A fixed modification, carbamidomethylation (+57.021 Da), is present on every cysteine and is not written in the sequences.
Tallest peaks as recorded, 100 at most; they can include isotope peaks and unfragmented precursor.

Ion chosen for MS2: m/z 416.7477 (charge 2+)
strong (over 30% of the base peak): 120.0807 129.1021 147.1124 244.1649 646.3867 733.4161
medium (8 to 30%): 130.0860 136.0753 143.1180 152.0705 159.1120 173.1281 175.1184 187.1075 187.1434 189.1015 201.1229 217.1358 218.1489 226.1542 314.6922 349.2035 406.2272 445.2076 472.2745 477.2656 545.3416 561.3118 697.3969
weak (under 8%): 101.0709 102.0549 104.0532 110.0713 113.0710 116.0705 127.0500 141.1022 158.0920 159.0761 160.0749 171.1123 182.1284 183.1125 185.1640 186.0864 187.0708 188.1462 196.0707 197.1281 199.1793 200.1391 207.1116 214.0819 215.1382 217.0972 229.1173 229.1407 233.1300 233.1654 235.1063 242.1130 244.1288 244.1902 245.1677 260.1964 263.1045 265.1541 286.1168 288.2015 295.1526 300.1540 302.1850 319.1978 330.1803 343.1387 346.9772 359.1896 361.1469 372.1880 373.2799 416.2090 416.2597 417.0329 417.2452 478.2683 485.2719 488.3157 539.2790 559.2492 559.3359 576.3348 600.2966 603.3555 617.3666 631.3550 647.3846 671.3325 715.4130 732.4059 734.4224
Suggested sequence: VSTGSLLR [confident]
PTMs: none; Chemical formula: C35H65N11O12; Calculated monoisotopic mass: 831.4814 Da; Precursor mass error: -0.7 ppm; Share of listed intensity explained: 20%; Order not shown by the fragments: S5-L6
Matched peaks: 646.3867 y6, 733.4161 y7, 175.1184 y1, 159.1120 a2, 545.3416 y5, 187.1075 b2, 314.6922 y6-H2O++, 734.4224 y7 M+1, 288.2015 y2, 488.3157 y4, 647.3846 y6 M+1, 158.0920 y1-NH3, 715.4130 y7-H2O

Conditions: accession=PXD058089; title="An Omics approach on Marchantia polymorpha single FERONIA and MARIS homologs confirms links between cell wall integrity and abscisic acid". The sample was sourced from Marchantia polymorpha. Recorded for this sample: run type: fraction series; material: thallus with rhizoids; pooled conditions: Tak-1, Tak-2, Mpfer-1, Mpmri-1; extract: strong cation exchange fractionation; fraction: SCX fraction 7. Digested with trypsin. MS/MS on Q Exactive Plus, fragmentation by HCD.